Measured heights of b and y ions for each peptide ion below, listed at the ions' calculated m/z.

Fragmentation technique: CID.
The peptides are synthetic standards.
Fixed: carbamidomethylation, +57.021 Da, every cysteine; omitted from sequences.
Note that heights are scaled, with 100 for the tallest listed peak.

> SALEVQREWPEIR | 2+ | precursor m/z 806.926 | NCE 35
272.160	3.0 <b3>
288.203	54.0 <y2>
401.203	5.0 <b4>
417.246	2.0 <y3>
493.264	1.0 <y7²⁺>
500.271	2.0 <b5>
514.298	27.0 <y4>
598.807	2.0 <b10²⁺>
606.828	31.0 <y9²⁺>
628.330	2.0 <b6>
663.328	2.0 <b11²⁺>
671.349	2.0 <y10²⁺>
700.378	58.0 <y5>
719.870	3.0 <b12²⁺>
727.891	4.0 <y11²⁺>
763.410	3.0 <y12²⁺>
784.431	18.0 <b7>
829.420	13.0 <y6>
913.474	47.0 <b8>
1099.553	35.0 <b9>
1196.606	8.0 <b10>
1325.648	100.0 <b11>
1438.733	21.0 <b12>

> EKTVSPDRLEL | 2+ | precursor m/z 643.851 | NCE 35
258.145	18.2 <b2>
261.145	1.8 <y2>
323.182	5.5 <y5²⁺>
359.193	9.1 <b3>
371.708	3.6 <y6²⁺>
374.229	5.5 <y3>
415.224	56.3 <y7²⁺>
457.241	5.5 <b8²⁺>
458.261	18.2 <b4>
464.759	1.8 <y8²⁺>
513.783	100.0 <b9²⁺>
515.282	9.1 <y9²⁺>
530.330	81.8 <y4>
545.293	10.9 <b5>
578.304	74.6 <b10²⁺>
579.330	58.2 <y10²⁺>
742.409	90.9 <y6>
757.373	12.7 <b7>
829.441	100.0 <y7>
913.474	7.3 <b8>
928.510	43.6 <y8>
1026.558	9.1 <b9>
1029.557	81.8 <y9>

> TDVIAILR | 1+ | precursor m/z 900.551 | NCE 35
401.287	2.0 <y3>
472.324	2.0 <y4>
500.271	6.0 <b5>
585.408	2.0 <y5>
613.356	5.0 <b6>
684.477	100.0 <y6>
726.440	1.0 <b7>
799.504	1.0 <y7>

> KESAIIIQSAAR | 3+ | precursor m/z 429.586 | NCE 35
175.119	3.0 <y1>
202.616	3.0 <y4²⁺>
246.156	9.0 <y2>
258.145	5.0 <b2>
266.646	13.0 <y5²⁺>
317.193	24.0 <y3>
321.695	14.0 <b6²⁺>
323.188	38.0 <y6²⁺>
378.237	100.0 <b7²⁺>
379.730	8.0 <y7²⁺>
404.225	51.0 <y4>
416.214	2.0 <b4>
442.266	24.0 <b8²⁺>
471.790	2.0 <y9²⁺>
485.782	25.0 <b9²⁺>
515.306	9.0 <y10²⁺>
521.301	13.0 <b10²⁺>
529.298	23.0 <b5>
532.284	60.0 <y5>
556.819	2.0 <b11²⁺>
642.382	75.0 <b6>
645.368	11.0 <y6>
755.466	16.0 <b7>
883.525	1.0 <b8>

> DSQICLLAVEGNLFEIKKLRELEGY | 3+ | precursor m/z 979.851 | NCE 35
331.125	1.0 <b3>
444.209	2.0 <b4>
604.240	1.0 <b5>
689.390	1.0 <y11²⁺>
717.324	3.0 <b6>
762.925	1.0 <y12²⁺>
766.373	1.0 <y6>
830.408	5.0 <b7>
876.488	3.0 <y14²⁺>
879.457	3.0 <y7>
901.445	4.0 <b8>
904.999	9.0 <y15²⁺>
1000.513	3.0 <b9>
1007.552	2.0 <y8>
1019.054	17.0 <y17²⁺>
1111.115	16.0 <y19²⁺>
1129.556	4.0 <b10>
1167.657	8.0 <y20²⁺>
1248.731	100.0 <y10>
1304.214	22.0 <y22²⁺>

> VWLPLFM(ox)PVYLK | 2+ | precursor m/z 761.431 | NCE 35
260.197	1.0 <y2>
286.155	20.0 <b2>
399.239	17.0 <b3>
423.260	1.0 <y3>
562.315	31.0 <y9²⁺>
609.376	3.0 <b5>
619.381	32.0 <y5>
711.896	3.0 <y11²⁺>
903.480	5.0 <b7>
913.485	6.0 <y7>
1026.569	1.0 <y8>
1099.601	2.0 <b9>
1123.622	100.0 <y9>
1236.706	11.0 <y10>
1262.664	6.0 <b10>

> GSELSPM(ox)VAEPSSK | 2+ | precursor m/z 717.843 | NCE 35
234.145	1.0 <y2>
274.103	4.0 <b3>
321.177	1.0 <y3>
359.193	3.0 <y7²⁺>
387.187	7.0 <b4>
418.230	60.0 <y4>
474.219	22.0 <b5>
481.237	9.0 <y9²⁺>
524.753	4.0 <y10²⁺>
547.272	18.0 <y5>
571.272	1.0 <b6>
581.295	4.0 <y11²⁺>
618.309	15.0 <y6>
645.816	5.0 <y12²⁺>
817.376	8.0 <b8>
864.413	2.0 <y8>
888.413	15.0 <b9>
961.466	100.0 <y9>
1017.456	55.0 <b10>
1048.498	49.0 <y10>
1161.582	7.0 <y11>
1288.573	1.0 <b13>

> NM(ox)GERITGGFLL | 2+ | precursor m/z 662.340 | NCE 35
245.186	8.0 <y2>
262.086	3.0 <b2>
392.254	1.0 <y3>
438.769	1.0 <y8²⁺>
448.150	1.0 <b4>
449.276	1.0 <y4>
503.290	5.0 <y9²⁺>
506.297	9.0 <y5>
531.801	20.0 <y10²⁺>
540.251	46.0 <b10²⁺>
596.793	100.0 <b11²⁺>
604.251	9.0 <b5>
605.318	10.0 <y11²⁺>
607.345	7.0 <y6>
717.335	8.0 <b6>
720.429	3.0 <y7>
818.383	17.0 <b7>
875.404	5.0 <b8>
876.530	4.0 <y8>
932.425	5.0 <b9>
1062.594	9.0 <y10>
1079.494	23.0 <b10>
1192.578	2.0 <b11>

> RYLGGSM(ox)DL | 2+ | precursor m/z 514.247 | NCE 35
247.129	24.0 <y2>
320.172	17.0 <b2>
391.187	3.0 <b7²⁺>
394.164	10.0 <y3>
433.256	55.0 <b3>
448.700	100.0 <b8²⁺>
481.196	11.0 <y4>
490.277	17.0 <b4>
538.218	5.0 <y5>
547.299	14.0 <b5>
595.239	36.0 <y6>
634.331	12.0 <b6>
708.323	14.0 <y7>
781.366	54.0 <b7>
896.393	37.0 <b8>

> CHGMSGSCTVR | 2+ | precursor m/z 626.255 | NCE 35
298.097	42.8 <b2>
355.118	14.3 <b3>
486.159	12.2 <b4>
535.266	4.1 <y4>
539.199	2.0 <b10²⁺>
546.240	18.4 <y10²⁺>
573.191	8.2 <b5>
679.319	16.3 <y6>
717.244	4.1 <b7>
766.351	44.9 <y7>
897.392	16.3 <y8>
954.413	100.0 <y9>
1077.391	4.1 <b10>

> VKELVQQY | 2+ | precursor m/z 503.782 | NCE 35
182.081	17.0 <y1>
228.171	18.0 <b2>
310.140	23.0 <y2>
349.216	2.0 <b6²⁺>
357.213	8.0 <b3>
413.245	16.0 <b7²⁺>
438.198	57.0 <y3>
454.248	2.0 <y7²⁺>
470.297	38.0 <b4>
537.267	27.0 <y4>
569.366	100.0 <b5>
650.351	5.0 <y5>
697.424	32.0 <b6>
779.393	32.0 <y6>
825.483	32.0 <b7>
907.488	3.0 <y7>

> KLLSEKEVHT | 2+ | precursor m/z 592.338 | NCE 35
242.186	8.9 <b2>
257.124	10.7 <y2>
355.270	7.1 <b3>
356.193	7.1 <y3>
414.745	5.4 <b7²⁺>
442.302	7.1 <b4>
464.279	14.3 <b8²⁺>
471.748	3.6 <y8²⁺>
485.235	7.1 <y4>
528.290	100.0 <y9²⁺>
532.809	3.6 <b9²⁺>
571.345	23.2 <b5>
613.330	10.7 <y5>
742.373	8.9 <y6>
828.483	14.3 <b7>
829.405	32.2 <y7>
927.551	32.2 <b8>
942.489	50.0 <y8>
1055.573	83.9 <y9>

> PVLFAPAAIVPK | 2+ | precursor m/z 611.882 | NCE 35
197.128	21.0 <b2>
244.166	14.0 <y2>
310.213	26.0 <b3>
343.234	8.0 <y3>
348.226	1.0 <y7²⁺>
383.745	2.0 <y8²⁺>
456.318	4.0 <y4>
457.281	22.0 <b4>
513.821	5.0 <y10²⁺>
527.355	4.0 <y5>
528.318	55.0 <b5>
563.355	2.0 <y11²⁺>
598.392	4.0 <y6>
625.371	2.0 <b6>
695.445	100.0 <y7>
696.408	30.0 <b7>
766.482	55.0 <y8>
767.445	22.0 <b8>
880.529	11.0 <b9>
913.551	73.0 <y9>
979.598	29.0 <b10>
1026.635	87.0 <y10>
1076.650	4.0 <b11>
1125.703	3.0 <y11>